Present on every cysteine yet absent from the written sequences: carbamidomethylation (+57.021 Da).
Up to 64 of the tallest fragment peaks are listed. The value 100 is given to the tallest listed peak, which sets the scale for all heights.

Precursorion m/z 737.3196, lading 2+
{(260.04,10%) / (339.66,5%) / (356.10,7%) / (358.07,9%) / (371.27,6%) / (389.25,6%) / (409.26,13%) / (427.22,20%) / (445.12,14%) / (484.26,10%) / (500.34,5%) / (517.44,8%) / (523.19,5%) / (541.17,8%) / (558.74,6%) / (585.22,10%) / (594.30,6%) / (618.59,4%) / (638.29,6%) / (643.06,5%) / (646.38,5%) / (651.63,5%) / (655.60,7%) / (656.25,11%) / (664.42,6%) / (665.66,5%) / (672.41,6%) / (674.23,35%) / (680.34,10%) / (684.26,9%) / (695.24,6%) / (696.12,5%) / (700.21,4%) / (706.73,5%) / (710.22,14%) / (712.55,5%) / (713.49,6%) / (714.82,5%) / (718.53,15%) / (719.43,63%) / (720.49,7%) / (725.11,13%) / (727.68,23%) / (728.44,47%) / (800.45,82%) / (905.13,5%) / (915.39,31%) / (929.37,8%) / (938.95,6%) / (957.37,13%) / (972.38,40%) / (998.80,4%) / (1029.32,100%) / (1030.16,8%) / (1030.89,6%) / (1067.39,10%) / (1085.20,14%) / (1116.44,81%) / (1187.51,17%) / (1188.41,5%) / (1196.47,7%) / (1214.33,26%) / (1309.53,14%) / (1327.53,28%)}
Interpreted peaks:
ion	m/z
y(2) +LK	260.04
y(3) +E	389.25
y(5) +EQ	646.38
y(7) +GP	800.45
y(8) +D	915.39
y(9) +G	972.38
y(10) +G	1029.32
y(11) +S	1116.44
y(11)++	558.74
y(12) +A	1187.51
y(12)++	594.30
y(14)++ +GD	680.34
b(5)	358.07
b(6) +S	445.12
b(9) +GGD	674.23
b(12) +GPE	957.37
b(14) +QE	1214.33
b(15) +L	1327.53
y(3)-H2O	371.27
y(12)-H2O++	585.22
b(6)-H2O	427.22
b(7)-H2O	484.26
b(8)-H2O	541.17
b(9)-H2O	656.25
b(13)-H2O	1067.39
b(14)-H2O	1196.47
b(15)-H2O	1309.53
p-H2O++	728.44
y(10) iso1	1030.16
y(12) iso1	1188.41
Match: GGGDASGGDGPEQELK
Confidence in the match: almost certain, 99%
Matched intensity: 69%
Cleavages seen: 12 of 15
Observed mass: 1472.625 Da
Order not shown by the fragments: G3-D4, G10-P11

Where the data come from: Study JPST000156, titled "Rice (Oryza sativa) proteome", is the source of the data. Organism: Oryza sativa. Sample details: material: undifferentiated cultured cells; extract: tryptic digest; fraction: IEF fraction 1. Enzyme used for proteolysis: trypsin. The instrument used was LTQ Orbitrap. Fragment tolerance: 0.5 m/z.